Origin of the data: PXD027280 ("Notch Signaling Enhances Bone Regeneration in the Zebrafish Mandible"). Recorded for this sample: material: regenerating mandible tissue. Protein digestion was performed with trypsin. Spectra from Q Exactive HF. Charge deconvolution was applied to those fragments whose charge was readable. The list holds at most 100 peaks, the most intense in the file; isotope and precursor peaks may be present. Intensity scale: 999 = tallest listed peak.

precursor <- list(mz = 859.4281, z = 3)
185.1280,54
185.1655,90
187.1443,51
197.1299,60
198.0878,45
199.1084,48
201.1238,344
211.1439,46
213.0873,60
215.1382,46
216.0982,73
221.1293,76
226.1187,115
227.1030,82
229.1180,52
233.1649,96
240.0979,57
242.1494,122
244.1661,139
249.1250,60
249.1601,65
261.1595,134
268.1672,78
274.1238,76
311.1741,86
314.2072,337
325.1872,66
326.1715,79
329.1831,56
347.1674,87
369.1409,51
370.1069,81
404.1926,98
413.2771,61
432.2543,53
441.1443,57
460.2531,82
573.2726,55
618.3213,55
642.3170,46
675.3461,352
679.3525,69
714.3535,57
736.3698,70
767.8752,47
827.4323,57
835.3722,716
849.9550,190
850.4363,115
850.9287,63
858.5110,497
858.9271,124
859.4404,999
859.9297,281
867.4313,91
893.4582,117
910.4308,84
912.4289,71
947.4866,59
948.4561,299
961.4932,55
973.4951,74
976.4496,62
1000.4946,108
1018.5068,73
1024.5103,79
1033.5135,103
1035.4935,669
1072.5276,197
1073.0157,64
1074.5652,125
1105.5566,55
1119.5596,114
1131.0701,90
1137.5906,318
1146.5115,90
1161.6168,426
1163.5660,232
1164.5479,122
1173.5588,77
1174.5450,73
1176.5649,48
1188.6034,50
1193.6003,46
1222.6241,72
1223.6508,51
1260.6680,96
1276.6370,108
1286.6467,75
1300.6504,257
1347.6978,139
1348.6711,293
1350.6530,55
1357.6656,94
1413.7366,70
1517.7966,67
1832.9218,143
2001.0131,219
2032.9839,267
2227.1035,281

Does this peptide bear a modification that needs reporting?
Yes - carbamidomethylation on C16.

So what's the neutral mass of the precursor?
That works out to 2575.262 Da: (m/z − 1.00728) × 3.

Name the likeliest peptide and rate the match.
1. VKPQPEVDMLYLQSLC(cam)GSALGDR [good, 90%]

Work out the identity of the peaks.
ion	m/z
y3	347.1674
y4	460.2531
y6	618.3213
y7	675.3461
y8	835.3722
y9	948.4561
y10	1035.4935
y11	1163.5660
y12	1276.6370
b8	893.4582
b9	1024.5103
b10	1137.5906
b11	1300.6504
b12	1413.7366
y11-NH3	1146.5115
y11-H2O++	573.2726
y14-H2O++	767.8752
b2-NH3	211.1439
b11-NH3++	642.3170
int(GSA-H2O)	198.0878
int(GSA)	216.0982
int(ALG)	242.1494
int(LQS-H2O)	311.1741
int(PEV)	326.1715
int(LQS)	329.1831

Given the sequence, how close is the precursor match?
The calculated value is m/z 859.4331, and the resulting error is -5.8 ppm.

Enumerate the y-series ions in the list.
y3, y4, y6, y7, y8, y9, y10, y11 and y12.